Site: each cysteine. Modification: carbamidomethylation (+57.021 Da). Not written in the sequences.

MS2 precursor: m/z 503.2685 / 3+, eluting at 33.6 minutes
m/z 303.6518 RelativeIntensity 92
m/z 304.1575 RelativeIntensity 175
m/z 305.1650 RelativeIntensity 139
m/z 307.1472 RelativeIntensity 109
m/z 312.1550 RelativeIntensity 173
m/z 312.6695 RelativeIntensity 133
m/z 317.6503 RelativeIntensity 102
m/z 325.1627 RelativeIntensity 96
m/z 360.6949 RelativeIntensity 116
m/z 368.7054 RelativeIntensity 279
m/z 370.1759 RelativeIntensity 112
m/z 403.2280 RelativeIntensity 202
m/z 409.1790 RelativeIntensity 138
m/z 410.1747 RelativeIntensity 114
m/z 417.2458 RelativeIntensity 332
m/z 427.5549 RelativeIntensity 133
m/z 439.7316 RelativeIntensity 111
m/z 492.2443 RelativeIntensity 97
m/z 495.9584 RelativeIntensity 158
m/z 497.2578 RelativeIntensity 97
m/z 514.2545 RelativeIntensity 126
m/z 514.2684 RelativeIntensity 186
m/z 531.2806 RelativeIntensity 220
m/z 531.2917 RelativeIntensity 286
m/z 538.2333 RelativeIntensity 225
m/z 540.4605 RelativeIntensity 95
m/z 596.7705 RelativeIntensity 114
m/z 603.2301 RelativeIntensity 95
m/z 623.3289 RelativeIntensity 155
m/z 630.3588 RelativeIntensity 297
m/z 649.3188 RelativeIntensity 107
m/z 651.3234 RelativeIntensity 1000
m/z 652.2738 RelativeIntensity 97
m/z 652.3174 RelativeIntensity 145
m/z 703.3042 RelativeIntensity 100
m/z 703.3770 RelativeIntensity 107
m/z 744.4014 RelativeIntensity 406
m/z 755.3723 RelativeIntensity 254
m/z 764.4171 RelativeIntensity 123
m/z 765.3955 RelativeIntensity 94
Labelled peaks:
- y2, 304.1575
- b7-NH3^2, 317.6503
- b5, 410.1747
- y3, 417.2458
- b9^2, 439.7316
- p-H2O^3, 497.2578
- y4-NH3, 514.2684
- y4, 531.2917
- b6, 538.2333
- a7, 623.3289
- y5, 630.3588
- b7, 651.3234
- y6, 744.4014
- b8, 764.4171
Matches: {"GTGHGQIINVNIER": "99%"}
PTMs: none | Chemical formula: C63H106N22O21 | Error: -4.4 ppm | Bond coverage: 8 of 13 | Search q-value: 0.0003 | Organism: Candidatus Lokiarchaeum

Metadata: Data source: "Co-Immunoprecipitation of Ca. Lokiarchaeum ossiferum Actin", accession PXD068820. This sample is of Candidatus Lokiarchaeum ossiferum origin. The study asks which proteins interact with the archaeal actin homologue (Lokiactin) in the Asgard archaeon Candidatus Lokiarchaeum ossiferum, as part of work on actin-dependent protrusion dynamics and crawling motility. Formaldehyde-crosslinked enrichment cultures were lysed, and Lokiactin complexes were immunoprecipitated with an anti-Lokiactin antibody, with IgG beads as the negative control, in replicate pull-downs. Conditions of this sample: material: formaldehyde-crosslinked cell lysate; treatment: anti-Lokiactin antibody pull-down; extract: immunoprecipitation, on-bead digest. Proteolysis: trypsin. Note that the instrument was timsTOF HT.